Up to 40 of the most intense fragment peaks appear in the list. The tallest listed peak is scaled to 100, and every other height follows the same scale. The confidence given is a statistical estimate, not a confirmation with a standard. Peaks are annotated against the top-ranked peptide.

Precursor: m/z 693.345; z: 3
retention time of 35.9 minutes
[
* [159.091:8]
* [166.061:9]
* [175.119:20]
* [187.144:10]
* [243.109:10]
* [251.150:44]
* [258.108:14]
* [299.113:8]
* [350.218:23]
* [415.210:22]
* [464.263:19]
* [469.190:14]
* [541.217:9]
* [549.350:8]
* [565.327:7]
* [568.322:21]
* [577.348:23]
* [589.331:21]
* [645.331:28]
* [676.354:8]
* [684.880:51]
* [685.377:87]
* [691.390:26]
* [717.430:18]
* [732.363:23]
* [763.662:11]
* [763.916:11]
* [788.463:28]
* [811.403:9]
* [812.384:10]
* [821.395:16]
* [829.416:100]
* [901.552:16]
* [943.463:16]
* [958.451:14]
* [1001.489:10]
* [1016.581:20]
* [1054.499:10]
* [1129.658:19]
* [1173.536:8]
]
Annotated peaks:
645.331: y6
732.363: y7
829.416: y8
415.210: y8^2
943.463: y9
251.150: b2
350.218: b3
464.263: b4
577.348: b5
691.390: b6
811.403: y8-H2O
812.384: y8-NH3
1054.499: y10-NH3
549.350: a5
243.109: internal NQ
159.091: immonium W
Suggested sequence: LHVNLNW[+15.9949]NQNPSGGQQQK
Posterior probability: 0.75
Competing matches: none of these (0.25)
Measured neutral mass: 2077.013 Da

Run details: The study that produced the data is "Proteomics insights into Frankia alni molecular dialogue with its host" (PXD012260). Organism of origin: Frankia alni ACN14a. Sample conditions: strain: ACN14a. Proteolytic enzyme: trypsin. Acquisition instrument: Q Exactive.